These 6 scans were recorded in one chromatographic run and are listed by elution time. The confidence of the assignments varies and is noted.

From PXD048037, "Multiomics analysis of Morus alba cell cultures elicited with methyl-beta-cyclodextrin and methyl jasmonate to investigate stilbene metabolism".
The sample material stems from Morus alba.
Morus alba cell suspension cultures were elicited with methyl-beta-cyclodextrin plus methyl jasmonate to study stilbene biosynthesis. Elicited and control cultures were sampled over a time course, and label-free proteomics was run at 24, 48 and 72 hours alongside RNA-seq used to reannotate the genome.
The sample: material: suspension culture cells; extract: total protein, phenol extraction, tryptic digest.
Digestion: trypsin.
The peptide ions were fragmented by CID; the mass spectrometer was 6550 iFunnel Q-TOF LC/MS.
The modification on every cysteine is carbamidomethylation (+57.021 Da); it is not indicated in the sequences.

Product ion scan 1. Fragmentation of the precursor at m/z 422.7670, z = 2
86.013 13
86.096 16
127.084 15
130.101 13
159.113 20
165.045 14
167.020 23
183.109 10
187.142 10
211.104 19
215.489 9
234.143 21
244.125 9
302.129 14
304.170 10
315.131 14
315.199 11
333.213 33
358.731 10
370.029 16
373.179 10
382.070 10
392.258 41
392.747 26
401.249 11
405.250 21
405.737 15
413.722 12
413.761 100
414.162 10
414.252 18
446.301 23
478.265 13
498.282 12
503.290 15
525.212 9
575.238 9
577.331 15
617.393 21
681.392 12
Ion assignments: 234.143 = y2 +SK, 333.213 = y3 +V, 446.301 = y4 +I, 617.393 = y5 +K[+43.0058], 358.731 = y6++ +V, 315.199 = y3-H2O, 211.104 = b2-NH3, 681.392 = b6-NH3, 413.761 = precursor-H2O++, 414.252 = precursor-NH3++, 86.096 = imm. L/I
Top hit: QVK[+43.0058]IVSK (90%)
Molecular formula: C37H69N11O11
Monoisotopic mass: 843.5178 Da
Error: +1.9 ppm
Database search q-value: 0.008

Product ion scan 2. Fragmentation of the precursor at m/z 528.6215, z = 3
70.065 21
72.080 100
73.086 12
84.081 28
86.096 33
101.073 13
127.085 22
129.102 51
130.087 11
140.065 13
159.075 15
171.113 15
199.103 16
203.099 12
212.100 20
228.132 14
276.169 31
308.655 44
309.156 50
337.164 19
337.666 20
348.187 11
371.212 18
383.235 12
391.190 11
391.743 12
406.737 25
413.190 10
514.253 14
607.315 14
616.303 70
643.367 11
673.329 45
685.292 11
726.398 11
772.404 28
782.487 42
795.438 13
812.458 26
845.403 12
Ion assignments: 391.190 = y3 +TDR, 616.303 = y6 +PGA, 308.655 = y6++, 673.329 = y7 +G, 337.164 = y7++, 772.404 = y8 +V, 228.132 = b2 +LN, 371.212 = b7++, 812.458 = b8 +A, 406.737 = b8++, 795.438 = b8-NH3, 171.113 = int. VA, 70.065 = imm. P, 72.080 = imm. V, 86.096 = imm. L/I
Top hit: LNSGK[+43.0058]VVAVGPGATDR (35%)

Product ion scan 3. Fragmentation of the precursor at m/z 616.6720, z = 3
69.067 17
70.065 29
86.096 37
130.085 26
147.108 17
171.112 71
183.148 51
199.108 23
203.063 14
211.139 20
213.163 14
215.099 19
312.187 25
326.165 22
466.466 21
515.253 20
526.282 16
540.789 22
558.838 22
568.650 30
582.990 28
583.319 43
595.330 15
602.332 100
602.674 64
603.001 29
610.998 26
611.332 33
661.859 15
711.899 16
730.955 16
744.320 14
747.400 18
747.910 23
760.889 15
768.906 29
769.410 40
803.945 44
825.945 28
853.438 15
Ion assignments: 853.438 = y7, 540.789 = y9++ +LN, 661.859 = y11++ +AK[+43.0058], 768.906 = y13++ +DV, 199.108 = b2 +TP, 312.187 = b3 +I, 526.282 = b5 +DV, 130.085 = y1-NH3, 171.112 = a2, 610.998 = precursor-NH3+++, 70.065 = imm. P, 86.096 = imm. L/I, 611.332 = precursor-NH3+++ isotope, 769.410 = y13++ isotope
Top hit: TPIDVAK[+43.0058]LNNQHDVLK (40%)

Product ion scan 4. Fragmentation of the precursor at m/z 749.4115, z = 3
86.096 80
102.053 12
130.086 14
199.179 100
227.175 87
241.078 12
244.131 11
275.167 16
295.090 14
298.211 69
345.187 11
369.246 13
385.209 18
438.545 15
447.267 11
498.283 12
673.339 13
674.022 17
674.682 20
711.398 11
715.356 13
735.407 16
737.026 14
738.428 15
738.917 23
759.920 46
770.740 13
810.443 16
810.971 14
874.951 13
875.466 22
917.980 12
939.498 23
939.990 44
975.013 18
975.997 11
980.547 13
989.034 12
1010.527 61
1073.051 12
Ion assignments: 275.167 = y2 +QK, 980.547 = y8, 711.398 = y13++, 759.920 = y14++ +P, 810.443 = y15++ +T, 874.951 = y16++ +E, 939.498 = y17++ +E, 975.013 = y18++ +A, 1010.527 = y19++ +A, 674.022 = y19+++, 227.175 = b2 +LI, 298.211 = b3 +A, 369.246 = b4 +A, 498.283 = b5 +E, 130.086 = y1-NH3, 199.179 = a2, 385.209 = int. IAAE, 86.096 = imm. L/I
Top hit: LIAAEETPDGGLVGHLQVK[+43.0058]QK (20%); or LIAAEETPDGGLVGHLQVKQK[+43.0058] (10%)

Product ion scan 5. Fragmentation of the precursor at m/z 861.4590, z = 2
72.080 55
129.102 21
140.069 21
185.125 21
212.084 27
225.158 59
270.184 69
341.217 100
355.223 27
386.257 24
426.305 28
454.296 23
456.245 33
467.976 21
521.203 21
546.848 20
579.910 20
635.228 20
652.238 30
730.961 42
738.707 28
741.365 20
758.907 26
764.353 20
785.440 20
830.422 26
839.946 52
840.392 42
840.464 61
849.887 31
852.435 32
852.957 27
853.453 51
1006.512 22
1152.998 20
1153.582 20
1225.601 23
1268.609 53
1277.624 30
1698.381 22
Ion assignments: 1006.512 = y9, 1153.582 = y10 +F, 1268.609 = y11 +D, 341.217 = b4, 454.296 = b5 +I, 1277.624 = b12, 129.102 = y1-H2O, 426.305 = a5, 72.080 = imm. V
Top hit: IGVAIDFSESSK[+43.0058]NALK (35%)

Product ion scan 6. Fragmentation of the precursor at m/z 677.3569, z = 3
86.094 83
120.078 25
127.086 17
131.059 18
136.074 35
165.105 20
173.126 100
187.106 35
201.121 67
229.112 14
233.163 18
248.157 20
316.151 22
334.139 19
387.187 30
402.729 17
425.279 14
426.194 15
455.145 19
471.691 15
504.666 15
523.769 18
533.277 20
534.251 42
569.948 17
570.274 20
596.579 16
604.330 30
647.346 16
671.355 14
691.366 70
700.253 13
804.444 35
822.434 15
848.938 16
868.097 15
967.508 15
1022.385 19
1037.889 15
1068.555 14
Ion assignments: 248.157 = y2 +TK, 604.330 = y6, 691.366 = y7 +S, 804.444 = y8 +I, 402.729 = y8++, 967.508 = y9 +Y, 1068.555 = y10 +T, 822.434 = y15++, 201.121 = b2 +SL, 316.151 = b3 +D, 387.187 = b4 +A, 534.251 = b5 +F, 647.346 = b6 +L, 848.938 = y16-H2O++, 523.769 = b10-NH3++, 173.126 = a2, 671.355 = precursor-H2O+++, 334.139 = int. DAF, 86.094 = imm. L/I, 120.078 = imm. F, 136.074 = imm. Y
Top hit: SLDAFLSGK[+43.0058]TYISGDALTK (90%)
Molecular formula: C90H144N22O31
Monoisotopic mass: 2029.0368 Da
Error: +5.9 ppm
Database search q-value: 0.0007